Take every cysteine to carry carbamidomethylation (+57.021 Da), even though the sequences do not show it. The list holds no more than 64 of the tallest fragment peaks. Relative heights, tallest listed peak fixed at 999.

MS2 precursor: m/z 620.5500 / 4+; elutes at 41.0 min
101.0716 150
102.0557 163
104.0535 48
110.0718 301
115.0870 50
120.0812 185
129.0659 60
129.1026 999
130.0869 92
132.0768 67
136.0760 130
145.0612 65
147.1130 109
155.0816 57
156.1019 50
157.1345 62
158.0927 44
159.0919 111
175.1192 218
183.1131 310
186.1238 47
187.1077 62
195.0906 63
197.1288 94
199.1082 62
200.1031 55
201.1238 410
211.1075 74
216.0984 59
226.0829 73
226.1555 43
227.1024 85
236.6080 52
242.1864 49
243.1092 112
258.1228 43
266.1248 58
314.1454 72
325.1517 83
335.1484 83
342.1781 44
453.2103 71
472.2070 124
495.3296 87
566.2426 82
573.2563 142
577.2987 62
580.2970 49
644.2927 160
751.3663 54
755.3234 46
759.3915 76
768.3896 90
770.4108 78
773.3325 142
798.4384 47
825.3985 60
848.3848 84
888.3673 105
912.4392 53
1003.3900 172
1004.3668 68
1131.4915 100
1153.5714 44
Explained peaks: 175.1192 is y1, 335.1484 is y2, 236.6080 is y3++, 573.2563 is y4, 644.2927 is y5, 773.3325 is y6, 888.3673 is y7, 1003.3900 is y8, 1131.4915 is y9, 566.2426 is y9++, 848.3848 is y14++, 912.4392 is y15++, 472.2070 is b4, 158.0927 is y1-NH3, 755.3234 is y6-H2O, 211.1075 is b2-H2O, 325.1517 is b3-H2O, 102.0557 is a1, 201.1238 is a2, 266.1248 is internal GHA, 110.0718 is Imm-H, 159.0919 is Imm-W
Plausible peptides:
1) EVNQ(+0.98)ALKGHAWLKDDEATHCR (confidence 50%)
2) EVNQALKGHAWLKDDEATHCR as its M+1 isotope (confidence 25%)
3) EVN(+0.98)QALKGHAWLKDDEATHCR (confidence 25%)
From protein: RUN and FYVE domain-containing protein 1 (RUFY1, Q96T51) | Neutral mass: 2478.171 Da

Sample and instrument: Taxon: Homo sapiens. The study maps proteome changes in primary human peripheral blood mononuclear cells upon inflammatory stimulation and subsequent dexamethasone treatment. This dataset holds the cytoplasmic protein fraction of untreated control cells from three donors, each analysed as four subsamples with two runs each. Conditions of this sample: material: peripheral blood mononuclear cells; treatment: untreated control; extract: cytoplasmic proteins; method: LC-MS/MS, Q Exactive. Protease for the digest: trypsin. Frag. method: HCD.